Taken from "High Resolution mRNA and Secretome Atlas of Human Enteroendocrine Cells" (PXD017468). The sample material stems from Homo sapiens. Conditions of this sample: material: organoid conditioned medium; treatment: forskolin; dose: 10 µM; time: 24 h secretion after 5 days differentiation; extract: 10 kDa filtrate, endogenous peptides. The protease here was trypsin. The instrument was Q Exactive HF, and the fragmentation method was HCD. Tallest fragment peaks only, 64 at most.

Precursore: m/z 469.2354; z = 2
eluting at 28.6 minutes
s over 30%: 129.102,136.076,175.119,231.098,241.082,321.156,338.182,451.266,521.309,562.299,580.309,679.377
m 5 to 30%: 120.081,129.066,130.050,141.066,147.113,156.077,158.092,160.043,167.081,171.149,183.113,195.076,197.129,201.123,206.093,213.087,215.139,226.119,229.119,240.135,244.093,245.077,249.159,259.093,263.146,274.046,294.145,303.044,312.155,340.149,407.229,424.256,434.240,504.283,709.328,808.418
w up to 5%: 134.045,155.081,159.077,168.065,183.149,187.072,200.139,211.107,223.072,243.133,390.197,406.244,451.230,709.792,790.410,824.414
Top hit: EEVEIYR
Confidence: 99%
PTMs: none
Formula: C41H64N10O15
Monoisotopic mass: 936.4553 Da
Share of listed intensity explained: 60%
Species: Bos taurus
Residues whose order the peaks leave open: none
Ion assignments: 136.076: imm Y, 158.092: y1-NH3, 175.119: y1, 201.123: int(EV-CO), 211.107: int(EV-H2O), 215.139: int(EI-CO), 229.119: int(EV), 231.098: a2, 241.082: b2-H2O, 243.133: int(EI), 259.093: b2, 321.156: y2-NH3, 338.182: y2, 340.149: b3-H2O, 434.240: y3-NH3, 451.266: y3, 562.299: y4-H2O, 580.309: y4, 679.377: y5, 790.410: y6-H2O, 808.418: y6